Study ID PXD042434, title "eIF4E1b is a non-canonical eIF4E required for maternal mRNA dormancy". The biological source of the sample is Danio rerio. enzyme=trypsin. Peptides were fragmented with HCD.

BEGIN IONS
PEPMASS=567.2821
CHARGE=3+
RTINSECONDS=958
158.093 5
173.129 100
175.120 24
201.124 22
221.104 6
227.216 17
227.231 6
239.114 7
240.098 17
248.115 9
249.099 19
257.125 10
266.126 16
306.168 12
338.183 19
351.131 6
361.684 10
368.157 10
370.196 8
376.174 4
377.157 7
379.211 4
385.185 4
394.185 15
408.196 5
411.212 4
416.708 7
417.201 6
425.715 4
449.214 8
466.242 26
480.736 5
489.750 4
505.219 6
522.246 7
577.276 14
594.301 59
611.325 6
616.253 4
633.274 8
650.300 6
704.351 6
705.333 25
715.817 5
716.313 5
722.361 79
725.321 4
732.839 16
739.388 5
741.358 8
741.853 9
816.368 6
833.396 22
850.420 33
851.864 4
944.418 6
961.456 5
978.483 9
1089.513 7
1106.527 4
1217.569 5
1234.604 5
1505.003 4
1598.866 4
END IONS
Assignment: SLQHQQQQQQQYR [0.99]
Modifications: none
Monoisotopic mass: 1698.8186 Da
Share of listed intensity explained: 70%
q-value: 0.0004
From protein: Eukaryotic translation initiation factor 4 gamma 1-like isoform X1 (eif4g1b, A0AC58HE06)
Residues: 763-775
Protein's organism: Danio rerio
Observed mass: 1698.824 Da
Specificity: one end was not made by the enzyme
Peak assignments: 158.093 is y1-NH3, 173.129 is a2, 175.120 is y1, 201.124 is b2, 257.125 is QQ internal, 266.126 is QH internal, 338.183 is y2, 361.684 is b6^2+, 379.211 is LQH internal, 385.185 is QQQ internal, 394.185 is QHQ internal, 416.708 is b7-H2O^2+, 417.201 is b7-NH3^2+, 425.715 is b7^2+, 449.214 is b4-NH3, 466.242 is b4, 480.736 is b8-H2O^2+, 522.246 is QHQQ internal, 577.276 is b5-NH3, 594.301 is b5, 704.351 is b6-H2O, 705.333 is b6-NH3, 722.361 is b6, 741.853 is y11-NH3^2+, 833.396 is b7-NH3, 850.420 is b7, 961.456 is b8-NH3, 978.483 is b8, 1089.513 is b9-NH3, 1217.569 is b10-NH3, 1234.604 is b10